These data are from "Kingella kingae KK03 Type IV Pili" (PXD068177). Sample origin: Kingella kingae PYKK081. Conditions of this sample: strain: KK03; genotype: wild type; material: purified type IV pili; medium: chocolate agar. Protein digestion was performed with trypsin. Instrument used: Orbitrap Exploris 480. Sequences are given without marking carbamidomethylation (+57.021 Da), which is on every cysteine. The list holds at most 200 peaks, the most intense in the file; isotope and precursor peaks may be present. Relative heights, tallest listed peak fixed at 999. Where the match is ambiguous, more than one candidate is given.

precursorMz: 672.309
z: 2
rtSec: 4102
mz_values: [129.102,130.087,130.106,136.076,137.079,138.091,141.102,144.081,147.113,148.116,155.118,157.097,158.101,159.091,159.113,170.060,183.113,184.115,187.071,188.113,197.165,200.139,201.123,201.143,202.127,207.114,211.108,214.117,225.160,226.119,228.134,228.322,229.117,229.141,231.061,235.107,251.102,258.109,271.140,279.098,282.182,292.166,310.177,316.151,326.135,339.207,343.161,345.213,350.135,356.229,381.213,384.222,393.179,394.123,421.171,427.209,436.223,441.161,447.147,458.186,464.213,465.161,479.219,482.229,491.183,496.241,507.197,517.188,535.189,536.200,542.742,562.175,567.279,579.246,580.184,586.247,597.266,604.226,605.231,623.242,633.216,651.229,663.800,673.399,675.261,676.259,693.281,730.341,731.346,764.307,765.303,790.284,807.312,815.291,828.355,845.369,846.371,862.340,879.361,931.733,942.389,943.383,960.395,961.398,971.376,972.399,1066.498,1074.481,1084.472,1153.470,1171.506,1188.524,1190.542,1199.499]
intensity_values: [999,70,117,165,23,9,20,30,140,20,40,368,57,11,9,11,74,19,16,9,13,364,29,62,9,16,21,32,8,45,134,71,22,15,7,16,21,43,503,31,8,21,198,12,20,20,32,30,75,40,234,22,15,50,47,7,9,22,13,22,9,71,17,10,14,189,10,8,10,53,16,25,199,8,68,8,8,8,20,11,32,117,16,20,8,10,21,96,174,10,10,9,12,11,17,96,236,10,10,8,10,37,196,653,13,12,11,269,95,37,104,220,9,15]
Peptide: GVNLDDYADAYK - 99%
Elemental formula: C59H86N14O22
Bonds covered: 10 of 11
Source protein: Porin (porB_2, A0AAX2J0L4)
Protein positions: 232-243
Measured neutral mass: 1342.603 Da
Peak annotations: a2 (129.10) | y1-NH3 (130.09) | a2 isotope (130.11) | Y immonium (136.08) | Y immonium isotope (137.08) | y1 (147.11) | y1 isotope (148.12) | b2 (157.10) | b2 isotope (158.10) | internal AD (187.07) | internal NL-CO (200.14) | internal LD-CO (201.12) | internal NL-CO isotope (201.14) | internal LD-CO isotope (202.13) | internal YA-CO (207.11) | internal VN (214.12) | internal NL (228.13) | internal LD (229.12) | internal DD (231.06) | internal YA (235.11) | internal DY-CO (251.10) | internal ADA (258.11) | b3 (271.14) | internal DY (279.10) | y2-H2O (292.17) | y2 (310.18) | internal NLD (343.16) | internal DYA (350.14) | a4 (356.23) | y3 (381.21) | b4 (384.22) | internal DDY (394.12) | internal YADA (421.17) | internal NLDD (458.19) | internal DDYA (465.16) | y4-NH3 (479.22) | b5-NH3 (482.23) | y4 (496.24) | y5 (567.28) | p-NH3^2+ (663.80) | y6 (730.34) | y7 (845.37) | y8-H2O (942.39) | y8 (960.40)